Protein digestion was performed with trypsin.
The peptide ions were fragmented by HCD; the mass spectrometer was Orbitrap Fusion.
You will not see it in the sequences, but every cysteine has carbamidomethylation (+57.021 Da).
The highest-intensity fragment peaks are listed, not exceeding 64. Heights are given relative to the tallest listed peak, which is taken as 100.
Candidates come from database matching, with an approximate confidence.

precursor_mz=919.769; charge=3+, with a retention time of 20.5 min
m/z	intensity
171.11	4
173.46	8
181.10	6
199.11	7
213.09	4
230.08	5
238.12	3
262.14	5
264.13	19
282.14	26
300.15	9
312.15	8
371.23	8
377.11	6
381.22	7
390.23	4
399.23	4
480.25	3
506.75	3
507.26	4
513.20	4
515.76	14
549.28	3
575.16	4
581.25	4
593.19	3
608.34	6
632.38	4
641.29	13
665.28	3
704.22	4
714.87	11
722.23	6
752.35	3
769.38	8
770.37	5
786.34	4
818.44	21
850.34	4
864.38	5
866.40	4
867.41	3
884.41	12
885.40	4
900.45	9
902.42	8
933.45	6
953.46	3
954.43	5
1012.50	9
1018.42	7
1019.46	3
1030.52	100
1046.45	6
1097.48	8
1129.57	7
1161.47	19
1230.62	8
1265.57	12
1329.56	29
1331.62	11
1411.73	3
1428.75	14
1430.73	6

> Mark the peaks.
[(262.14, "y2"), (390.23, "y3"), (632.38, "y5"), (381.22, "y6²⁺"), (818.44, "y7"), (933.45, "y8"), (1030.52, "y9"), (515.76, "y9²⁺"), (1129.57, "y10"), (1230.62, "y11"), (1428.75, "y13"), (714.87, "y13²⁺"), (230.08, "b3"), (377.11, "b4"), (593.19, "b6"), (722.23, "b7"), (850.34, "b8"), (1046.45, "b10"), (1161.47, "b11"), (581.25, "b11²⁺"), (1329.56, "b13"), (665.28, "b13²⁺"), (864.38, "b17²⁺"), (1012.50, "y9-H2O"), (506.75, "y9-H2O²⁺"), (507.26, "y9-NH3²⁺"), (1411.73, "y13-NH3"), (704.22, "b7-H2O"), (171.11, "internal PT-CO"), (181.10, "internal PT-H2O"), (199.11, "internal PT"), (213.09, "internal DP"), (282.14, "internal PTT-H2O"), (300.15, "internal PTT"), (312.15, "internal PVD"), (513.20, "internal PDGEN"), (641.29, "internal PDGENK")]

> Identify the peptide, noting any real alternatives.
GGDM[+15.9949]SEEKPVDPAPTTVPDGENKKDK (99%)

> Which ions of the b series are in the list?
b3, b4, b6, b7, b8, b10, b11, b13 and b17.